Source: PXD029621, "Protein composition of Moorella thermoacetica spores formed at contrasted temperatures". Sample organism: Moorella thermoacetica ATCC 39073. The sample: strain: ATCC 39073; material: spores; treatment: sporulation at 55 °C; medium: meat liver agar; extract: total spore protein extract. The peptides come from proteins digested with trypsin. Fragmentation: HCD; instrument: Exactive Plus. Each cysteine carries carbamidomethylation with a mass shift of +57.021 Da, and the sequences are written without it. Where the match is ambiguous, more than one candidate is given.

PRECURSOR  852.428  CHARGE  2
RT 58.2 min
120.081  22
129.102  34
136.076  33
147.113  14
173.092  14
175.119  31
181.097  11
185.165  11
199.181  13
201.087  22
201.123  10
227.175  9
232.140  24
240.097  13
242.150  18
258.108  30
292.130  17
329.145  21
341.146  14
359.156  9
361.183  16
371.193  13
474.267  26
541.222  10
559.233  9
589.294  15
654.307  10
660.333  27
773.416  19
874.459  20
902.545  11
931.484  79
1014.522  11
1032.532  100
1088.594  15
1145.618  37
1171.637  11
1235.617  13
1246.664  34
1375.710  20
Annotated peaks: y1 at 175.12 | y2 at 232.14 | y3 at 361.18 | y4 at 474.27 | y5 at 589.29 | y6 at 660.33 | y7 at 773.42 | y8 at 874.46 | y9 at 931.48 | y10 at 1032.53 | y11 at 1145.62 | y12 at 1246.66 | y13 at 1375.71 | b2 at 201.09 | b3 at 329.15 | b5 at 559.23 | y10-H2O at 1014.52 | b5-H2O at 541.22 | b6-H2O at 654.31 | a2 at 173.09 | internal EQ-H2O at 240.10 | internal EQ at 258.11 | internal QET-H2O at 341.15 | internal QET at 359.16
Candidate: AEQETLTGTLADIEGR, 99%
PTMs: none
Molecular formula: C70H118N20O29
Theoretical neutral mass: 1702.8374 Da
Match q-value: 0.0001
Precursor neutral mass: 1702.841 Da